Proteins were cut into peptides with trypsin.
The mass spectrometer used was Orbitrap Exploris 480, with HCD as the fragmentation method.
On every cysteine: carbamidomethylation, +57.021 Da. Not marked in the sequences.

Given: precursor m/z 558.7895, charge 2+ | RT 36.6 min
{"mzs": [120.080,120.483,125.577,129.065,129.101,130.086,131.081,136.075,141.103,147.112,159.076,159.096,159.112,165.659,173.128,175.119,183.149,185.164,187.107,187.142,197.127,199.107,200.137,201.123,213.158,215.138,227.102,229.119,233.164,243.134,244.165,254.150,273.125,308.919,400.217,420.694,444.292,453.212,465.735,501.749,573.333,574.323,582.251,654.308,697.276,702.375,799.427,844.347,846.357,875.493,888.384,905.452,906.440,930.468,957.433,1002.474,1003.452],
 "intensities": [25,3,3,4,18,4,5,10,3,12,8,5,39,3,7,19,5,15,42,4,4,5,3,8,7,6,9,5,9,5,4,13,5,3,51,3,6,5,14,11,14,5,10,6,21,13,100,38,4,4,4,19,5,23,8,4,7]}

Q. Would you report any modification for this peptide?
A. The answer is no.

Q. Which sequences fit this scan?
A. SVMPEELVGR (almost certain)

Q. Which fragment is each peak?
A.
- 175.12: y(1)
- 444.29: y(4)
- 573.33: y(5)
- 702.38: y(6)
- 799.43: y(7)
- 400.22: y(7)^2+
- 930.47: y(8)
- 465.74: y(8)^2+
- 187.11: b(2)
- 159.11: a(2)
- 185.16: LV-CO internal
- 199.11: PE-CO internal
- 213.16: LV internal
- 215.14: EL-CO internal
- 227.10: PE internal
- 243.13: EL internal

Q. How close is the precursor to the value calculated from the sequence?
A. The calculated m/z comes out at 558.7895, for an error of 0.0 ppm.

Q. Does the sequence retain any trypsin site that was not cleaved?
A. None present.

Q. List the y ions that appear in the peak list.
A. y1, y4, y5, y6, y7 and y8.